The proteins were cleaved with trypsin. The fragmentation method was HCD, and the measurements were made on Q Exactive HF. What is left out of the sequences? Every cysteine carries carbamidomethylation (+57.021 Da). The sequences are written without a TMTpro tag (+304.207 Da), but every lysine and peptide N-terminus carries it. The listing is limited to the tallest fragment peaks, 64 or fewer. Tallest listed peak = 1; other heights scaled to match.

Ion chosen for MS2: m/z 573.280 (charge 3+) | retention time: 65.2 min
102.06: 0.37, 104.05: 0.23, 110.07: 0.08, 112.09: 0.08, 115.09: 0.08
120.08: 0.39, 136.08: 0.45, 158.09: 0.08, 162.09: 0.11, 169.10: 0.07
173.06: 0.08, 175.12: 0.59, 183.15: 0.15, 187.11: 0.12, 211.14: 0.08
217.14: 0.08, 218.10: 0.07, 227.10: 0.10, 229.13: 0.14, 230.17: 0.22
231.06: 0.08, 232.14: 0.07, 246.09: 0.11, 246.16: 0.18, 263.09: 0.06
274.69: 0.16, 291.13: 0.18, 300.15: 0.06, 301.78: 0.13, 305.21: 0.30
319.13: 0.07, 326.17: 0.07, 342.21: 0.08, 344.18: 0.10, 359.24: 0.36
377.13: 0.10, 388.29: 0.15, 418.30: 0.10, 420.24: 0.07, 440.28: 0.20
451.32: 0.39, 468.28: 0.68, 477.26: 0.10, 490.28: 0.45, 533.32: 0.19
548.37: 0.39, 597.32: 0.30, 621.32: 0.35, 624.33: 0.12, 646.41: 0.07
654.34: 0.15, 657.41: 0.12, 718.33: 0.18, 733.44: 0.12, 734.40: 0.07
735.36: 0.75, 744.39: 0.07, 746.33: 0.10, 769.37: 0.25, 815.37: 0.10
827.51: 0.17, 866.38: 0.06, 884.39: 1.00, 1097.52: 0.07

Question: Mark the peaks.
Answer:
- y1 +R, 175.12
- y2 +A, 246.16
- y3 +L, 359.24
- y4 +M, 490.28
- y5 +M, 621.32
- y6 +N, 735.36
- b1 +Y, 468.28
- b2 +E, 597.32
- b3 +G, 654.34
- b4 +D, 769.37
- b5 +D, 884.39
- y1-NH3, 158.09
- y2-NH3, 229.13
- y3-NH3, 342.21
- y6-NH3, 718.33
- b5-H2O, 866.38
- a1, 440.28
- int. GD, 173.06
- int. NM-CO, 218.10
- int. DD, 231.06
- int. NM, 246.09
- int. MM, 263.09
- int. NMM, 377.13
- E immonium, 102.06
- M immonium, 104.05
- R-NH3 immonium, 112.09
- Y immonium, 136.08
- intact tag, 305.21

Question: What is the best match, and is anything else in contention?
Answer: YEGDDVNMMLAR (confident)

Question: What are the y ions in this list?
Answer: y1, y2, y3, y4, y5 and y6.

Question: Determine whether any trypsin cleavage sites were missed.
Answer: No missed sites.